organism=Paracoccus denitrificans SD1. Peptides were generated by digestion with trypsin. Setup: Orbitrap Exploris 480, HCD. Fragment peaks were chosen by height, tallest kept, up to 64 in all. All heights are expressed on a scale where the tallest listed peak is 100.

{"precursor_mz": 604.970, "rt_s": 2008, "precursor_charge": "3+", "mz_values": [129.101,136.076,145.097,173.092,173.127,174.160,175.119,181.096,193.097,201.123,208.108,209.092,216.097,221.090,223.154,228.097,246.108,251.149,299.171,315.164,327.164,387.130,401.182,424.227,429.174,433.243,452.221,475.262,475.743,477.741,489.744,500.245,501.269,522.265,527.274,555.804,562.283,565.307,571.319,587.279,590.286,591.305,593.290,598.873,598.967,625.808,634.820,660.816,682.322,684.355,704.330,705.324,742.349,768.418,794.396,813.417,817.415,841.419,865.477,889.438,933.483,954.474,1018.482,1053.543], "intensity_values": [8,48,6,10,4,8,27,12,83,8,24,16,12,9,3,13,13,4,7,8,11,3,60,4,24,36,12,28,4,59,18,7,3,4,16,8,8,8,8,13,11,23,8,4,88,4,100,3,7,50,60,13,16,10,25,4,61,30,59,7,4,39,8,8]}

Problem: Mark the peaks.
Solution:
  175.119 y1 +R
  475.262 y4 +AQT
  590.286 y5 +D
  704.330 y6 +N
  817.415 y7 +L
  954.474 y8 +H
  477.741 y8^2
  1053.543 y9 +V
  527.274 y9^2
  591.305 y11^2 +GA
  634.820 y12^2 +S
  684.355 y13^2 +V
  794.396 y15^2 +GY
  562.283 y16^3 +P
  625.808 y12-H2O^2
  208.108 b2-H2O
  209.092 b2-NH3
  429.174 b4-NH3
  742.349 b8-H2O
  841.419 b9-H2O
  489.744 b10-H2O^2
  660.816 b13-H2O^2
  598.967 prec-H2O^3
  193.097 internal GY-CO
  216.097 internal SGA
  221.090 internal GY
  223.154 internal HL-CO
  251.149 internal HL
  315.164 internal VSGA
  136.076 immonium Y

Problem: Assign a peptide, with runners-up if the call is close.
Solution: QPGYVSGAVHLNDAQTR
Probability: 99%
Close rivals: n/a